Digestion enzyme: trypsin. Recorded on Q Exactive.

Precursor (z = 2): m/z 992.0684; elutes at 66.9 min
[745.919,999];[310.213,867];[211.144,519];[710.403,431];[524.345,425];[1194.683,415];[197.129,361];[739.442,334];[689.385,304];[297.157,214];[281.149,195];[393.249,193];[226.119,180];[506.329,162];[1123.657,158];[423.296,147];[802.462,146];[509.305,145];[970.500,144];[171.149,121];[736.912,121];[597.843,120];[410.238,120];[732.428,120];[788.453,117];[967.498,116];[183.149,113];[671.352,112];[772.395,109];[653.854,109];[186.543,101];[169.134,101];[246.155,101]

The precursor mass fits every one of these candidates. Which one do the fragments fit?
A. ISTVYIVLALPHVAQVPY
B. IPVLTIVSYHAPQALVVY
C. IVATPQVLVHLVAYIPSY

Best fit: B

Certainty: 99%
Fragment matches:
- int PV-CO, 169.134
- a2, 183.149
- int PV, 197.129
- b2, 211.144
- int PQ, 226.119
- y2, 281.149
- int APQ, 297.157
- b3, 310.213
- int PQAL, 410.238
- b4, 423.296
- b5-H2O, 506.329
- int PQALV, 509.305
- b5, 524.345
- b11++, 597.843
- b13++, 710.403
- b14-H2O++, 736.912
- b14++, 745.919
- b15++, 802.462
- b10, 1123.657
- b11, 1194.683